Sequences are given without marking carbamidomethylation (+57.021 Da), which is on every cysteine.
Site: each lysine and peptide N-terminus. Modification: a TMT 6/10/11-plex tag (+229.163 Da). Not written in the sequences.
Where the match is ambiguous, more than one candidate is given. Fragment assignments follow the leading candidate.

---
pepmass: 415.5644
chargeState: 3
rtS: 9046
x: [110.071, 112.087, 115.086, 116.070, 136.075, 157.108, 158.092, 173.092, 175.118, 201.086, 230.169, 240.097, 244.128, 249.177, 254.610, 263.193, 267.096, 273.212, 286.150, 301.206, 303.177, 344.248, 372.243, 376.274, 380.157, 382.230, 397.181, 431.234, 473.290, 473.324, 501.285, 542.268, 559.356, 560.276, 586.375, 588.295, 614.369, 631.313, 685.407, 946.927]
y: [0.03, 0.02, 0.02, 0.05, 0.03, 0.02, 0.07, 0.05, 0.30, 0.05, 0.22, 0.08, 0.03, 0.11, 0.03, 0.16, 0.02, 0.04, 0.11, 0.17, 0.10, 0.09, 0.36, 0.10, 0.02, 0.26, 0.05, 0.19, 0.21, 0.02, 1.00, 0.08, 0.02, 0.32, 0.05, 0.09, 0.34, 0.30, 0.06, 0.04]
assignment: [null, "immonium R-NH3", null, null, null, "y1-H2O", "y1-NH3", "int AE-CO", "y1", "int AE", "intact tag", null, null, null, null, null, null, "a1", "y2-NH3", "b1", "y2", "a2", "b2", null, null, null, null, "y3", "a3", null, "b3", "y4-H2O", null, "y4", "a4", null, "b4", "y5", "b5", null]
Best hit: AAELAEQQR (99%)
Modified residues: only the fixed ones
Chemical formula: C49[13C]4H90N15[15N]O18
Calculated mass: 1243.6724 Da
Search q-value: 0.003
Source protein: Nephrocystin 3-like N-terminal domain-containing protein (CHLRE_05g236250v5, A0A2K3DSS7)
Species: Chlamydomonas reinhardtii

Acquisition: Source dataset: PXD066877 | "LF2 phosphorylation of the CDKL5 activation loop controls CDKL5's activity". Sample organism: Chlamydomonas reinhardtii. Sample details: method: TMT 6-plex, Q Exactive Plus. Enzymatic digestion was performed using trypsin. Fragmentation used: HCD.